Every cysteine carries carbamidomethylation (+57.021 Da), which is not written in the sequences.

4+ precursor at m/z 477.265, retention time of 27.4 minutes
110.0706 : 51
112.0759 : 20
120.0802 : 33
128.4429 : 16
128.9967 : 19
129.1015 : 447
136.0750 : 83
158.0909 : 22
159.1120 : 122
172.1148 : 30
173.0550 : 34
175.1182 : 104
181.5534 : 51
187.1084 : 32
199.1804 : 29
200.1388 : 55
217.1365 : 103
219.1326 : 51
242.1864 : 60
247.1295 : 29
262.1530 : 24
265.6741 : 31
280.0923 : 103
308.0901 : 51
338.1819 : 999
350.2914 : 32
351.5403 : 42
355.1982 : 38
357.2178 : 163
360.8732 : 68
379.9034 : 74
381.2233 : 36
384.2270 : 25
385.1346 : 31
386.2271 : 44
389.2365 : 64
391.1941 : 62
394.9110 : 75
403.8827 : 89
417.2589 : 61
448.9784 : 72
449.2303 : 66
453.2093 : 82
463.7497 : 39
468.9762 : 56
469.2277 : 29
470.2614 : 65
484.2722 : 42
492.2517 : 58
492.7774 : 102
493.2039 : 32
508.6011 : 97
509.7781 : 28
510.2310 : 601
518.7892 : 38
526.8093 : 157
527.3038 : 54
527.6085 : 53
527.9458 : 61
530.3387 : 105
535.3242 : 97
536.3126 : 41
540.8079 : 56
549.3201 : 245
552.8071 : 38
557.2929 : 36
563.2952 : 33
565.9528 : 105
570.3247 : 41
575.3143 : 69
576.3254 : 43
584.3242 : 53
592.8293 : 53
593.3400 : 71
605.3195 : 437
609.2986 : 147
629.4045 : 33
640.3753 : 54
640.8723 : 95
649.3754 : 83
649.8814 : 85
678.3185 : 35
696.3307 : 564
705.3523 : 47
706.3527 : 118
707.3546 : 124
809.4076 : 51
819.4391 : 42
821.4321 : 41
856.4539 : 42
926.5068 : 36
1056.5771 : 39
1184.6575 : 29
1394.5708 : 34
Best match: IKKDEKQNLLSVGDYR (secure)
Mods: none
Formula: C83H140N24O27
Explained intensity: 42%
Bonds covered: 9 of 15
Protein: SWI/SNF-related matrix-associated actin-dependent regulator of chromatin subfamily A member 5 (SMARCA5, O60264)
Protein positions: 127-142
Species: Homo sapiens
Precursor neutral mass: 1905.031 Da
Residues whose order the peaks leave open: I1-K2, K3-N8
Annotation:
- y2, 338.1819
- y4, 510.2310
- y6, 696.3307
- b9²⁺, 549.3201
- y5, 609.2986
- int. SV-CO, 159.1120
- y1, 175.1182
- b8²⁺, 492.7774
- b11²⁺ M+1, 649.8814
- immonium Y, 136.0750
- b11²⁺, 649.3754
- y3, 453.2093
- b2, 242.1864
- b9-NH3²⁺, 540.8079
- b11-H2O²⁺, 640.3753
- y7, 809.4076
- y6-H2O, 678.3185
- int. GD, 173.0550
- int. SV, 187.1084
- y4-NH3, 493.2039
- y1-NH3, 158.0909

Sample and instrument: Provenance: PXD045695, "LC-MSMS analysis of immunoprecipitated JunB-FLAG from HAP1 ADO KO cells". The sample material stems from Homo sapiens. Flag-Trap immunoprecipitation of JUNB-FLAG, on-bead reduction (DTT), alkylation (chloroacetamide), overnight Arg-C digestion, C18 desalting; nanoLC (Ultimate 3000, EASY-spray) coupled to Orbitrap Eclipse, label-free DDA. Experimental condition: strain: HAP1; material: cells; genotype: ADO knockout, transfected with JUNB-FLAG plasmid; health: chronic myelogenous leukemia derived cell line; treatment: non-targeting control siRNA; dose: 25 nM siRNA; medium: IMDM; extract: JUNB-FLAG immunoprecipitation (Flag-Trap), Arg-C digest. Fragmentation was carried out by HCD, with Orbitrap Eclipse as the instrument.